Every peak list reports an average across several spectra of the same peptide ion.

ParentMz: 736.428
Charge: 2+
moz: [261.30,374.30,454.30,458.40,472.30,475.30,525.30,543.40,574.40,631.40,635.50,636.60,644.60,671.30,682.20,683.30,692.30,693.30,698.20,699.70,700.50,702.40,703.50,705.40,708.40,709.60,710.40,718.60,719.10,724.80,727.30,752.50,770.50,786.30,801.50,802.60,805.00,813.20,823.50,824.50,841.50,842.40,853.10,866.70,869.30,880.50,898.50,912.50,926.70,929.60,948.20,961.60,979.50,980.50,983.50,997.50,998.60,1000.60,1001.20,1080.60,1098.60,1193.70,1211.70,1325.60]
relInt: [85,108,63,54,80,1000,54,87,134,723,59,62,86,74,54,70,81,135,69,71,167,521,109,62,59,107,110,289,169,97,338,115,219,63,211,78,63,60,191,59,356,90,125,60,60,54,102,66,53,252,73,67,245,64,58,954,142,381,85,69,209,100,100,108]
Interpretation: ALSSLAQVAGVTLNK
Confidence in the match: 99%
Formula: C64H114N18O21
Calculated monoisotopic mass: 1470.8406 Da
Share of listed intensity explained: 75%
Protein match: eIF-2-alpha kinase activator gcn1 (gcn1, Q10105)
Protein positions: 2077-2091
Organism: Schizosaccharomyces pombe
Residues the ladder does not order: A1-L2, S3-L5, N14-K15
Fragment assignments:
y_2 261.30
y_3 374.30
b_5-H2O 454.30
y_4-NH3 458.40
b_5 472.30
y_4 475.30
b_6-H2O 525.30
b_6 543.40
y_5 574.40
y_6 631.40
y_13-H2O 2+ 635.50
y_13 2+ 644.60
b_7 671.30
y_7 702.40
y_7 isotope 703.50
parent-H2O 2+ 727.30
b_8-H2O 752.50
b_8 770.50
y_8 801.50
y_8 isotope 802.60
b_9-H2O 823.50
b_9 841.50
b_9 isotope 842.40
b_10-H2O 880.50
b_10 898.50
y_9-NH3 912.50
y_9 929.60
b_11-H2O 979.50
y_10-NH3 983.50
b_11 997.50
b_11 isotope 998.60
y_10 1000.60
b_12-H2O 1080.60
b_12 1098.60
b_13-H2O 1193.70
b_13 1211.70

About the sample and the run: Biological source: Schizosaccharomyces pombe. These are CID spectra. Expect fragment mass errors of up to 0.5 m/z.